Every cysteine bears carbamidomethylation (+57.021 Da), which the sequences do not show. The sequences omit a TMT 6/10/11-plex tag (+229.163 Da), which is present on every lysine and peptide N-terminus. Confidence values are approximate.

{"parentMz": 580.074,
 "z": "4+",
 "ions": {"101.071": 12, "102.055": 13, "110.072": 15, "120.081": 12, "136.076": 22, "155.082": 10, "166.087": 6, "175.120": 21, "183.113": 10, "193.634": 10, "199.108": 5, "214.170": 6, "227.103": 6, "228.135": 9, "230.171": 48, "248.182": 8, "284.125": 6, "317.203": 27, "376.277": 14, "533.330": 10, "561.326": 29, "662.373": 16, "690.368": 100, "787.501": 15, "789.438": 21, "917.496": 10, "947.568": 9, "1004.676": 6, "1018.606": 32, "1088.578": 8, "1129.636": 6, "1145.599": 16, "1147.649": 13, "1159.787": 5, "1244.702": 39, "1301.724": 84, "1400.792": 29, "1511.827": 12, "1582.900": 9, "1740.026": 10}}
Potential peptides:
1. SPFEVQVGPEAGMQKVR 99%
Elemental formula: C97[13C]8H171N25[15N]2O29S
Monoisotopic mass: 2316.2666 Da
Matched intensity: 78%
Bonds covered: 11 of 16
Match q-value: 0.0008
Precursor neutral mass: 2316.267 Da
Residues whose order the peaks leave open: P2-F3, G12-V16
Peak annotations: 175.120 (y1), 947.568 (y6), 1018.606 (y7), 1147.649 (y8), 1244.702 (y9), 1301.724 (y10), 1400.792 (y11), 317.203 (b1), 561.326 (b3), 690.368 (b4), 789.438 (b5), 917.496 (b6), 1129.636 (y8-H2O), 1511.827 (y12-NH3), 533.330 (a3), 662.373 (a4), 155.082 (internal-GP), 199.108 (internal-PE-CO), 227.103 (internal-PE), 228.135 (internal-VQ), 284.125 (internal-GPE), 101.071 (imm Q), 102.055 (imm E), 120.081 (imm F), 230.171 (intact tag)

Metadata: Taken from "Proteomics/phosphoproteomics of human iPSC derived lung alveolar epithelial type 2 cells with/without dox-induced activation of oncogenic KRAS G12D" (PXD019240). Organism(s): Homo sapiens. Proteolysis: trypsin. Instrument used: Q Exactive HF-X. The peak lists were processed by MaxQuant, which moves fragments of known charge to their 1+ m/z.